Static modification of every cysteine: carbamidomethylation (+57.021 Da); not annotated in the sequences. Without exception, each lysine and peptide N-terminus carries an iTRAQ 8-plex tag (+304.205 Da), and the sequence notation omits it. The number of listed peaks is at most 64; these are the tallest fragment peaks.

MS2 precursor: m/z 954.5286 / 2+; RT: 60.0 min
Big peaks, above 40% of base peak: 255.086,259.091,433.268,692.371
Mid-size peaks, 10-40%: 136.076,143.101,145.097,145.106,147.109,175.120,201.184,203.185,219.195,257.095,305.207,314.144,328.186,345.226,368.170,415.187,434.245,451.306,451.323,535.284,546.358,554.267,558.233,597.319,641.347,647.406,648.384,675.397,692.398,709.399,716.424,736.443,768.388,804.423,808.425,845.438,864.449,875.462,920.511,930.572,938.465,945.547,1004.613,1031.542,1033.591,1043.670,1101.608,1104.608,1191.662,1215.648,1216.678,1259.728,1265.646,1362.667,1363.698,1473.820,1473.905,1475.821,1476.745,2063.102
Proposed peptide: QLEEAILDFAEGLR (confidence 99%)
Modified residues: only the fixed ones
Formula: C78[13C]7H138N21[15N]O27
Theoretical neutral mass: 1907.0307 Da
Precursor error: +6.3 ppm
Intensity explained: 23%
Cleavages seen: 8 of 13
Observed mass: 1907.043 Da
Order not fixed by the main ion series: I6-D8, F9-E11, G12-L13
Fragment annotation:
ion	m/z
y1	175.120
y3	345.226
b1	433.268
b2	546.358
a3	647.406
b3	675.397
y6	692.371
b5	875.462
y10	1104.608
y11-H2O	1215.648
b8	1216.678
y12	1362.667

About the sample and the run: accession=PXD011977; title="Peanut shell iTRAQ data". The sample material stems from Arachis hypogaea. Sample details: run type: fraction series; material: shell; extract: high-pH reversed-phase peptide fraction; itraq channels: mixed treatment conditions. Peptides were produced with trypsin as the protease. MS used: TripleTOF 5600.